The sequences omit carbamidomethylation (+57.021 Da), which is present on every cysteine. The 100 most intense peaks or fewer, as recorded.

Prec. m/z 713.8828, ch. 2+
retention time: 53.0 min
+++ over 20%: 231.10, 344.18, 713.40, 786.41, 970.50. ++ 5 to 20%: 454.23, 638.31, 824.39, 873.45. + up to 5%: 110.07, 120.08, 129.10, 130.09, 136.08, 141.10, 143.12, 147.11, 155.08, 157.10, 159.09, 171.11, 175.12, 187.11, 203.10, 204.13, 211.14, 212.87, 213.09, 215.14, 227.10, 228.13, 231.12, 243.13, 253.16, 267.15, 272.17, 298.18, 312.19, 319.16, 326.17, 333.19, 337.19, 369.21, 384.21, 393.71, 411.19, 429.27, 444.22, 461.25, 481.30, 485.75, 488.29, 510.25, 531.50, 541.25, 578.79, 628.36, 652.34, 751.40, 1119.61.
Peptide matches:
* TELLPSPEVQWK: 0.99
PTMs: none; Chemical formula: C66H103N15O20; Error: +0.5 ppm; Intensity explained: 75%; Cleavages seen: 8 of 11; Order not shown by the fragments: T1-E2, P7-V9
Peak annotations:
- y8, 970.50
- y6, 786.41
- b2, 231.10
- b3, 344.18
- internal PSPEVQ, 638.31
- y7, 873.45
- internal PEVQ, 454.23
- y3, 461.25
- internal PSPEV, 510.25
- b3-H2O, 326.17
- a2, 203.10
- y3-NH3, 444.22
- internal PSPE, 411.19
- y8++, 485.75
- y2, 333.19
- y1-H2O, 129.10
- y6++, 393.71
- internal EL, 243.13
- internal PE, 227.10
- internal LPS, 298.18
- internal EL-CO, 215.14
- y1, 147.11
- internal VQ, 228.13
- internal LP, 211.14
- b2-H2O, 213.09
- immonium W, 159.09
- y1-NH3, 130.09

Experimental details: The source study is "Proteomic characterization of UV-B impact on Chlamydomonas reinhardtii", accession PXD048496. This one is from Chlamydomonas reinhardtii. Conditions of this sample: material: cells, membrane-enriched pellet; treatment: control (UV-B blocked); time: 16 h; medium: High Salt Medium. enzyme=trypsin. The mass spectrometer was Q Exactive HF.